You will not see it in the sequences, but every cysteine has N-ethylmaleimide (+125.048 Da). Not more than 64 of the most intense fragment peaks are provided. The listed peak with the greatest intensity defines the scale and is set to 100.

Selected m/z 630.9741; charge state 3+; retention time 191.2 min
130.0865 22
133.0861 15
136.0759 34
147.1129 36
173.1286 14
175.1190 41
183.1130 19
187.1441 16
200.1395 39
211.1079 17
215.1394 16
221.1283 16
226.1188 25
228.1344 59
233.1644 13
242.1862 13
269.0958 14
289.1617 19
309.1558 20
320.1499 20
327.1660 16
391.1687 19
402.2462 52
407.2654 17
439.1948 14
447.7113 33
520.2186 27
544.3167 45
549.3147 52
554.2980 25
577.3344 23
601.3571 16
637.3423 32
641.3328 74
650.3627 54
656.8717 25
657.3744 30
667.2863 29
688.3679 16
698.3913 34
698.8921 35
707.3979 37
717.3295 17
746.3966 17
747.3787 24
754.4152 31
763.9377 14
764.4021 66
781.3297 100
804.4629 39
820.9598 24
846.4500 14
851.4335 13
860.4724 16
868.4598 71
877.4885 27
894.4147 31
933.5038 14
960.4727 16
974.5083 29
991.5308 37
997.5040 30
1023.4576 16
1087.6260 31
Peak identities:
147.11  y1
407.27  y3
554.30  y4
641.33  y5
754.42  y6
868.46  y7
997.50  y8
520.22  b4
667.29  b5
781.33  b6
894.41  b7
447.71  b7++
1023.46  b8
130.09  y1-NH3
242.19  y2-H2O
577.33  y5-CH4SO
804.46  y7-CH4SO
851.43  y7-NH3
933.50  y8-CH4SO
717.33  b6-CH4SO
439.19  b7-NH3++
Sequences that fit:
* SRM(ox)EFNLENLSM(ox)FIK (prob. 99%)
Chemical formula: C82H131N21O26S2
Precursor mass error: -0.6 ppm
Backbone bonds with an ion: 10 of 14
From protein: ATP-dependent chromatin assembly factor large subunit (Acf, Q9V9T4)
Measured neutral mass: 1889.900 Da
Order not fixed by the main ion series: S1-E4, F13-I14

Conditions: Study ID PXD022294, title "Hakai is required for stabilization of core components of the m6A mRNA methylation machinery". Origin (species): Drosophila melanogaster. The protein sample was treated with trypsin for digestion. For these measurements the instrument was Q Exactive Plus and fragmentation was done by HCD.